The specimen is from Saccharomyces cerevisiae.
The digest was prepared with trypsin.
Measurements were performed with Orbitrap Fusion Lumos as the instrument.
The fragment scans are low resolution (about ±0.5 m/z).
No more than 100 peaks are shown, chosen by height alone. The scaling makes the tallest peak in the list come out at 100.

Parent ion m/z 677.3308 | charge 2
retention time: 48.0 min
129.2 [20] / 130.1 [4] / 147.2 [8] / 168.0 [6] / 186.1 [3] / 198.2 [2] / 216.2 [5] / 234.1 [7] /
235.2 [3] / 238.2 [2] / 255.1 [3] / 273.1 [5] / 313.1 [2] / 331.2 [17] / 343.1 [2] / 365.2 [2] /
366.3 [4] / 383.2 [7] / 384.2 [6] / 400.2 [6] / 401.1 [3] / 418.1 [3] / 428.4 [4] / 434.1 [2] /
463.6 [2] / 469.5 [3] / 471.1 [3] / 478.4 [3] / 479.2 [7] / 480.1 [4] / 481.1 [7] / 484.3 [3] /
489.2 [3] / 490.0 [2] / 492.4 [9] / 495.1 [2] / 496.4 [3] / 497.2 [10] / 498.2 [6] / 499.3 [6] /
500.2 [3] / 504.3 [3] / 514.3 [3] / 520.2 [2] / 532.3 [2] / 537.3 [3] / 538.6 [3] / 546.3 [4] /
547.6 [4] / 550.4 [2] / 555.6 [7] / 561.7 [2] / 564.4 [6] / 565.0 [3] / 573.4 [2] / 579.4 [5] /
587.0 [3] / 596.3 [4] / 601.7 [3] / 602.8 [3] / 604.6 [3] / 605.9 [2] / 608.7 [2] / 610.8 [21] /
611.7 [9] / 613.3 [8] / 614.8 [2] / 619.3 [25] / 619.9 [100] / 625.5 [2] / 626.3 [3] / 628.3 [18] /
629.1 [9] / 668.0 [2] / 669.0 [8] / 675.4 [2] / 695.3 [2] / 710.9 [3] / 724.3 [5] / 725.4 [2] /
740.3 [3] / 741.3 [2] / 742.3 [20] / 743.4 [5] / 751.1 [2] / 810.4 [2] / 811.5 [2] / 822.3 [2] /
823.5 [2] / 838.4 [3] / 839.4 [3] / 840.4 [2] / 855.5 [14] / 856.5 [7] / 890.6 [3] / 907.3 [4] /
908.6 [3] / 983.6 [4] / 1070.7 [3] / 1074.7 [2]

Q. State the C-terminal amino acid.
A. Lysine, symbol K.

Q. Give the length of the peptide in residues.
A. 12 residues long.

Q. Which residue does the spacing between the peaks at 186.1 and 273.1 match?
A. The gap comes to 87.0. The residue that fits is serine (S), residue mass 87.0.

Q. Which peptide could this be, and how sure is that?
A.
  QGSKIENVS(ph)PSK (0.99)

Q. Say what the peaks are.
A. [(129.2, "y1-H2O"), (742.3, "y7-H3PO4"), (628.3, "precursor-H3PO4²⁺"), (331.2, "y3"), (855.5, "y8-H3PO4"), (497.2, "b5-NH3"), (492.4, "y9-H3PO4²⁺"), (147.2, "y1"), (856.5, "b8"), (234.1, "y2"), (383.2, "b4-H2O"), (168.0, "b2-H2O"), (400.2, "y4-H3PO4"), (498.2, "y4"), (499.3, "y5-H3PO4"), (743.4, "y7-H3PO4 M+1"), (273.1, "b3"), (983.6, "y9-H3PO4"), (626.3, "b6-NH3"), (839.4, "b8-NH3"), (186.1, "b2"), (838.4, "b8-H2O"), (255.1, "b3-H2O"), (496.4, "b5-H2O"), (514.3, "b5"), (822.3, "y7-H2O")]